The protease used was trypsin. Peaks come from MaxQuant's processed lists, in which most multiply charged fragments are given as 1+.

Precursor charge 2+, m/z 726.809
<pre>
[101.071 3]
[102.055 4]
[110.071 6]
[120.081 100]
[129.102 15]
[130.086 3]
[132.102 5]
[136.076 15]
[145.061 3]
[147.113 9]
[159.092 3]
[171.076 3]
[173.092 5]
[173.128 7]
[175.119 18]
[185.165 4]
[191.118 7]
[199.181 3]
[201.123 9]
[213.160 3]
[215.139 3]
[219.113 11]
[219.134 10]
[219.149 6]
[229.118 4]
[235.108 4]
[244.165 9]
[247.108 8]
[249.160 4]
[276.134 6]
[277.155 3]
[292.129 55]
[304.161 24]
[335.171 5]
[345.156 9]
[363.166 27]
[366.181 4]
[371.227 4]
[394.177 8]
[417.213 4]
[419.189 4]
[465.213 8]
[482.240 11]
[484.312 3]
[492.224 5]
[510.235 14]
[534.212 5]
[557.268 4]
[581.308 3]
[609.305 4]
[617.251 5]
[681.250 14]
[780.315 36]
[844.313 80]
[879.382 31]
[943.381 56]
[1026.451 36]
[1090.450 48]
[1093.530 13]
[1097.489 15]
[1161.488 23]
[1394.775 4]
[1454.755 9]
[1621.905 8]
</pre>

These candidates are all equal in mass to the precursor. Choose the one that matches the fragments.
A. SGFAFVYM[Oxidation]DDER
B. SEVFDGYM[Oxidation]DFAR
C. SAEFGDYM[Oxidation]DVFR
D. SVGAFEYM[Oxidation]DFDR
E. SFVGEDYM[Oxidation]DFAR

SGFAFVYM[Oxidation]DDER, listed as A. b and y ions matched to peaks: 14 for A, 1 for B, 1 for C, 1 for D and 2 for E.

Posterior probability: 99%
Annotation:
120.081	F immonium
844.313	y6
943.381	y7
292.129	b3
1090.450	y8
780.315	y6-CH4SO
1026.451	y8-CH4SO
879.382	y7-CH4SO
363.166	b4
304.161	y2
1161.488	y9
175.119	y1
136.076	Y immonium
1097.489	y9-CH4SO
681.250	y5
510.235	b5
219.113	internal-FA
482.240	a5
345.156	b4-H2O
191.118	internal-FA-CO
276.134	internal-GFA
534.212	y4
617.251	y5-CH4SO
492.224	b5-H2O
335.171	a4
102.055	E immonium
419.189	y3
609.305	b6
366.181	internal-FAF
581.308	a6
145.061	b2